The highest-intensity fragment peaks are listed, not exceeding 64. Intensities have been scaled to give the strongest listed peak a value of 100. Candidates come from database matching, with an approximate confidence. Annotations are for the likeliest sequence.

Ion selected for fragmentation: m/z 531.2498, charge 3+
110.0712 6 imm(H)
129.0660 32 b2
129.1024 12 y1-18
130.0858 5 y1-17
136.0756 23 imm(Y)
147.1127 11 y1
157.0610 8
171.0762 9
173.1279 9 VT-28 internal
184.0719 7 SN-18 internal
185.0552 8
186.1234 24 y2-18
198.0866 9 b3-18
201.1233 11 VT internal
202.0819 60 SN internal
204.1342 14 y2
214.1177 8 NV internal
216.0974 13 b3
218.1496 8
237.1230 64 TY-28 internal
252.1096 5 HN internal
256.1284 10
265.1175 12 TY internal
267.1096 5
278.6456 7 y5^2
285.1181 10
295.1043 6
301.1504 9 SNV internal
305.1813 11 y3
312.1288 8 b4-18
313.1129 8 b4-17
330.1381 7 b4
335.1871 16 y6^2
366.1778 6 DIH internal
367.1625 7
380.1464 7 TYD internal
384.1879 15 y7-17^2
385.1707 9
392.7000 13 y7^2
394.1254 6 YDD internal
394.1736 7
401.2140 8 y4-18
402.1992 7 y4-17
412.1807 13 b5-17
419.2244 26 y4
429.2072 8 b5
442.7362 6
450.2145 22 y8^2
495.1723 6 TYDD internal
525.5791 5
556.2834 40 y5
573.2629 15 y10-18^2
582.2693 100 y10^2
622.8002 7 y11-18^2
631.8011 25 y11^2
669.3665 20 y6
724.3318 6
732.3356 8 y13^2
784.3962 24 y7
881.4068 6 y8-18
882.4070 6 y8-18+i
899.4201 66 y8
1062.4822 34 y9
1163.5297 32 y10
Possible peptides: {"GASNVTYDDIHNTGK": "99%"}
Modifications: none
Theoretical neutral mass: 1590.7274 Da
Precursor mass error: +0.1 ppm
Bond coverage: 13 of 14
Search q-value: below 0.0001
Neutral mass: 1590.728 Da
Stretches of unproven order: G1-A2

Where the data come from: Experimental condition: organism: Synechococcus; treatment: uninfected. Peptides were generated by digestion with trypsin. Tandem mass spectra were obtained on Q Exactive by means of HCD fragmentation.